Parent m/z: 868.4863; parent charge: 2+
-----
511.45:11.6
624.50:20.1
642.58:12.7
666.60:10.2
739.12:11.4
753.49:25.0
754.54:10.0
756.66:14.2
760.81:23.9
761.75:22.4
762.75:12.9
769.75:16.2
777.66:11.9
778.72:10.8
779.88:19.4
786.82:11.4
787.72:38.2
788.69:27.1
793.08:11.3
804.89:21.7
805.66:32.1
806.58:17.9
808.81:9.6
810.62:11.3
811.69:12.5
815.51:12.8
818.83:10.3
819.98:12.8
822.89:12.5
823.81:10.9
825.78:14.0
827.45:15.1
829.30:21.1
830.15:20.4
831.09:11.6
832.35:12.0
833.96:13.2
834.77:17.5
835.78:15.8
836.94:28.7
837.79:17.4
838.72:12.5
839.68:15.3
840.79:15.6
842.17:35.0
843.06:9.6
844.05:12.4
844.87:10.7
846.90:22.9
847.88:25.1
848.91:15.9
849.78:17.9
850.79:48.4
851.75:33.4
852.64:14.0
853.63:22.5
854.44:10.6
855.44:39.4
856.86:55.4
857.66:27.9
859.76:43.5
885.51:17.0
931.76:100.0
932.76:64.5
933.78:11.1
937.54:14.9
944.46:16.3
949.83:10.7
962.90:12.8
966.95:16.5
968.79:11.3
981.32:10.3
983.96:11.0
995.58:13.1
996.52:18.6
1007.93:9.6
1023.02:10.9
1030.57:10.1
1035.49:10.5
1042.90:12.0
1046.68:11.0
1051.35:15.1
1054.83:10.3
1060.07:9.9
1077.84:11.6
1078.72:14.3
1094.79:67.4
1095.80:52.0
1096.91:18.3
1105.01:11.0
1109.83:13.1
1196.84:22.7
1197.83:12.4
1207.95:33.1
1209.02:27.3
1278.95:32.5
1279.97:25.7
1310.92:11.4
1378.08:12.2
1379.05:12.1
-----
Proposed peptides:
- TGTVVALYPGVIYSPAK, 98%
Monoisotopic mass: 1734.9556 Da | Bond coverage: 7 of 16 | Stretches of unproven order: T1-V4, V11-K17
Labelled peaks: y7 at 777.66, y8 at 834.77, y9 at 931.76, y10 at 1094.79, y11 at 1207.95, y12 at 1278.95, y13 at 1378.08, b7 at 642.58, b8 at 805.66, b6-H2O at 511.45, b7-H2O at 624.50, b8-H2O at 787.72, precursor-H2O++ at 859.76, b8 isotope at 806.58, y9 isotope at 932.76, y10 isotope at 1095.80, y11 isotope at 1209.02, y12 isotope at 1279.97, y13 isotope at 1379.05

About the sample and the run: The sample originates from Selaginella moellendorffii. Sample details: run type: fraction series; material: green tissue; extract: native protein extract, size exclusion chromatography; fraction: SEC fraction 20. The protease used was trypsin. The mass spectrometer used for acquisition was Orbitrap Fusion Lumos. The fragment scans are low resolution (about ±0.5 m/z).